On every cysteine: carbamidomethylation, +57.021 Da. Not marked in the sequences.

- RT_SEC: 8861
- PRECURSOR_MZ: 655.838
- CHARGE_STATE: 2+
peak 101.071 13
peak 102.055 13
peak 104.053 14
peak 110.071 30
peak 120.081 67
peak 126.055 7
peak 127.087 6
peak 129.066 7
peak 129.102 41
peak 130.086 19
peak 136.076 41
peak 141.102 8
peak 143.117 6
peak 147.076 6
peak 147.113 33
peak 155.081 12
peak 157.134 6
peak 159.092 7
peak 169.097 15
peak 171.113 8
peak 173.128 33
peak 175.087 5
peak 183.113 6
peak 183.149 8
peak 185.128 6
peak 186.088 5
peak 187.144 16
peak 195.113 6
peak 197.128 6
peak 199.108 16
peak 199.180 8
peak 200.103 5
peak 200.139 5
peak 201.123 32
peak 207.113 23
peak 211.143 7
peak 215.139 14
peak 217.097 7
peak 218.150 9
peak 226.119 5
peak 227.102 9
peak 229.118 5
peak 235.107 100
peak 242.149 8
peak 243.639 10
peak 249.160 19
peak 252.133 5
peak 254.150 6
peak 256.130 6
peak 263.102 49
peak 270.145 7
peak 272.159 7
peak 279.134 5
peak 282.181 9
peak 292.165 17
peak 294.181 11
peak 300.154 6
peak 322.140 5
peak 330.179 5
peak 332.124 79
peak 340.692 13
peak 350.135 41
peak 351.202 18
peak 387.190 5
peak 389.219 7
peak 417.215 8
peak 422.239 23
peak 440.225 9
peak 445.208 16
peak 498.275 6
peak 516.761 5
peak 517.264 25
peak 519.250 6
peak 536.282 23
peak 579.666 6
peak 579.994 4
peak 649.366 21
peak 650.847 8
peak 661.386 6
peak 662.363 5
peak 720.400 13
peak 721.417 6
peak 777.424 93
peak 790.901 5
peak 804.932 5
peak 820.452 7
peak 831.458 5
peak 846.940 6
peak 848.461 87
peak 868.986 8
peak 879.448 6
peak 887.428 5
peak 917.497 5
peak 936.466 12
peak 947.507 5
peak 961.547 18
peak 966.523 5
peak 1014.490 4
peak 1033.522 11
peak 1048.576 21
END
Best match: DFSLAGALNAGFK
Confidence: 99%
Theoretical neutral mass: 1309.6667 Da; Explained intensity: 61%; Bond coverage: 11 of 12; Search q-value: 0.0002; Protein match: Glial fibrillary acidic protein (GFAP, P14136); Species: Homo sapiens; Cleavage: one end was not made by the enzyme
Interpreted peaks: {"101.071": "internal AG-CO", "120.081": "imm(F)", "129.066": "internal AG", "129.102": "y1-H2O", "130.086": "y1-NH3", "147.113": "y1", "157.134": "internal LA-CO", "173.128": "internal SL-CO", "183.113": "internal SL-H2O", "185.128": "internal LA", "186.088": "internal NA", "200.103": "internal AGA", "201.123": "internal SL", "235.107": "a2", "242.149": "internal LAG", "254.150": "internal SLA-H2O", "263.102": "b2", "272.159": "internal SLA", "294.181": "y2", "322.140": "a3", "332.124": "b3-H2O", "350.135": "b3", "351.202": "y3", "389.219": "y8^2", "422.239": "y4", "445.208": "b4-H2O", "519.250": "y5-NH3", "536.282": "y5", "649.366": "y6", "720.400": "y7", "777.424": "y8", "848.461": "y9", "961.547": "y10", "1048.576": "y11"}

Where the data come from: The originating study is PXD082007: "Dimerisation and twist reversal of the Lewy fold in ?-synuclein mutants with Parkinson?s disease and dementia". Taxonomy: Homo sapiens. Conditions of this sample: material: brain; extract: sarkosyl-insoluble fraction; method: label-free LC-MS/MS, Q Exactive Plus. Digestion protease: trypsin. Which fragmentation method? HCD.